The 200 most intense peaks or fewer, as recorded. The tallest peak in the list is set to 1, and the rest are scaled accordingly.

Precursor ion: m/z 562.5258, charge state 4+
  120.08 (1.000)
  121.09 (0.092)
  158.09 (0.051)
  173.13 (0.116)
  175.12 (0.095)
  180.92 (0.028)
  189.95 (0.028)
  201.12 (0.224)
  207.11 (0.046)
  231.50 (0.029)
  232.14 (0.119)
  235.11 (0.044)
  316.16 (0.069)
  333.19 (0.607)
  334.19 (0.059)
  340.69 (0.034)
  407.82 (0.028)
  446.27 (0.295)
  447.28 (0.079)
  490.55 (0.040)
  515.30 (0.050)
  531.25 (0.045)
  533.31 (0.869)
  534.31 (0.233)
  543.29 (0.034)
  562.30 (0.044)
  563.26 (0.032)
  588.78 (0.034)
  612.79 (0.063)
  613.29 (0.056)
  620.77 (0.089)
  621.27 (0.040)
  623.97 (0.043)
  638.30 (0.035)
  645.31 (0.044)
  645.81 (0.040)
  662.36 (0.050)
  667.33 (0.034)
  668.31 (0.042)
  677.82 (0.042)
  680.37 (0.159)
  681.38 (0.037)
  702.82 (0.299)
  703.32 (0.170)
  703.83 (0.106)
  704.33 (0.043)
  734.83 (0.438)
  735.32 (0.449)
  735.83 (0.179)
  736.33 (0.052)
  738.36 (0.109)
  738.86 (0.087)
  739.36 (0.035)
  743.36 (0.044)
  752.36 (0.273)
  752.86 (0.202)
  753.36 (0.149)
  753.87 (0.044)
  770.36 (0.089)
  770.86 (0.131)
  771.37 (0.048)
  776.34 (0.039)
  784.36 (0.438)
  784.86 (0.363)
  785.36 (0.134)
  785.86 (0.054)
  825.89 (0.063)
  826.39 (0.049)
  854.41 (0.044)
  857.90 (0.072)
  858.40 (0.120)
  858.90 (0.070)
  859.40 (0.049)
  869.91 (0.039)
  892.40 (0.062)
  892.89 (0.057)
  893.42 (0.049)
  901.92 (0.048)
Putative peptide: DIDKPFLM(+15.99)PIEDVFSITGR plus a calcium ion in place of two protons (+37.947 Da), site not determined
Estimated confidence: very weak
Labelled peaks:
120.08  imm. F
121.09  imm. F 13C
158.09  y1-NH3
173.13  internal SI-CO
175.12  y1
201.12  internal SI
207.11  internal FS-CO
232.14  y2
235.11  internal FS
316.16  y3-NH3
333.19  y3
334.19  y3 13C
340.69  y6++
446.27  y4
447.28  y4 13C
515.30  y5-H2O
533.31  y5
534.31  y5 13C
612.79  b10++
613.29  b10++ 13C
662.36  y6-H2O
668.31  b11-H2O++
680.37  y6
681.38  y6 13C
734.83  b12++
735.32  b12++ 13C
735.83  b12++ 13C2
736.33  b12++ 13C3
784.36  b13++
784.86  b13++ 13C
785.36  b13++ 13C2
785.86  b13++ 13C3
857.90  b14++
858.40  b14++ 13C
858.90  b14++ 13C2
859.40  b14++ 13C3
892.40  b15-H2O++

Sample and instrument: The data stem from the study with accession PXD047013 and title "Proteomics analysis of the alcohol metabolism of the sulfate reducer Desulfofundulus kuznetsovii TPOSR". Sampled organism(s): Desulfofundulus sp. TPOSR. Sample conditions: strain: TPOSR (DSM 110707); genome: GCF_011393055.1; material: cells; treatment: lactate (20 mM) as electron donor; time: mid-exponential phase. Proteins were digested with trypsin. Instrument: Orbitrap Exploris 480 (fragmentation by HCD).